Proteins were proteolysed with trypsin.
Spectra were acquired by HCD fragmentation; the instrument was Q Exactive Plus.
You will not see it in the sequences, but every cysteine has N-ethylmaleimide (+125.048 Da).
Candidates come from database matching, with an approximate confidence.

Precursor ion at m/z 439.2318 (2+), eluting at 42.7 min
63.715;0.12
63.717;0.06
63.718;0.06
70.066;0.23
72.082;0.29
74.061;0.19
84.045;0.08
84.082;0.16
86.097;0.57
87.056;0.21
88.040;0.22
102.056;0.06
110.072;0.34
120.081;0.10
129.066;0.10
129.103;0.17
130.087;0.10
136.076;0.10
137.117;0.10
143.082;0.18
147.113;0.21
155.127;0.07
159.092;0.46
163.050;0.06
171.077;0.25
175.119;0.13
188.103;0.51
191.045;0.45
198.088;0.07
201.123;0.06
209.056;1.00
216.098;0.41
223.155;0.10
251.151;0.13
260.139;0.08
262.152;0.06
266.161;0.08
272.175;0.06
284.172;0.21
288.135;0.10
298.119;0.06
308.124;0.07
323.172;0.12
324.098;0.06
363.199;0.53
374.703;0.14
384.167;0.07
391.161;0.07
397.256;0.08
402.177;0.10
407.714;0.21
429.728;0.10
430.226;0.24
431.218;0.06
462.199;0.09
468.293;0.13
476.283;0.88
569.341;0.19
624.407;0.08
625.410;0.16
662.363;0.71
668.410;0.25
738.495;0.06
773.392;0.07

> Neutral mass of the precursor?
Result 876.449 Da; calc: (m/z − 1.00728) × 2.

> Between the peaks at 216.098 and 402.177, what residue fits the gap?
Observed difference: 186.079. Matching residue: tryptophan (W). Residue mass: 186.079.

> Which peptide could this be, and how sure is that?
NTWITSR (secure)

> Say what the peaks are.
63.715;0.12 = unassigned
63.717;0.06 = unassigned
63.718;0.06 = unassigned
70.066;0.23 = unassigned
72.082;0.29 = unassigned
74.061;0.19 = immonium T
84.045;0.08 = unassigned
84.082;0.16 = unassigned
86.097;0.57 = immonium L/I
87.056;0.21 = a1
88.040;0.22 = unassigned
102.056;0.06 = unassigned
110.072;0.34 = unassigned
120.081;0.10 = unassigned
129.066;0.10 = unassigned
129.103;0.17 = unassigned
130.087;0.10 = unassigned
136.076;0.10 = unassigned
137.117;0.10 = unassigned
143.082;0.18 = unassigned
147.113;0.21 = unassigned
155.127;0.07 = unassigned
159.092;0.46 = immonium W
163.050;0.06 = unassigned
171.077;0.25 = unassigned
175.119;0.13 = y1
188.103;0.51 = a2
191.045;0.45 = unassigned
198.088;0.07 = b2-H2O
201.123;0.06 = unassigned
209.056;1.00 = unassigned
216.098;0.41 = b2
223.155;0.10 = unassigned
251.151;0.13 = unassigned
260.139;0.08 = TW-CO internal
262.152;0.06 = y2
266.161;0.08 = unassigned
272.175;0.06 = unassigned
284.172;0.21 = unassigned
288.135;0.10 = TW internal
298.119;0.06 = unassigned
308.124;0.07 = unassigned
323.172;0.12 = y5-NH3^2
324.098;0.06 = unassigned
363.199;0.53 = y3
374.703;0.14 = unassigned
384.167;0.07 = b3-H2O
391.161;0.07 = unassigned
397.256;0.08 = unassigned
402.177;0.10 = b3
407.714;0.21 = unassigned
429.728;0.10 = unassigned
430.226;0.24 = p-H2O^2
431.218;0.06 = unassigned
462.199;0.09 = unassigned
468.293;0.13 = unassigned
476.283;0.88 = y4
569.341;0.19 = unassigned
624.407;0.08 = unassigned
625.410;0.16 = unassigned
662.363;0.71 = y5
668.410;0.25 = unassigned
738.495;0.06 = unassigned
773.392;0.07 = unassigned

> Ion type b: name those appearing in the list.
b2 and b3.

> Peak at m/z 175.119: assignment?
m/z 175.119 corresponds to y1, i.e. the last residue (R), charge 1+.

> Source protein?
Uncharacterized protein, isoform D (CG14308, Q9VE69), residues 399 to 405; the same sequence is also encoded elsewhere (other genes: 1).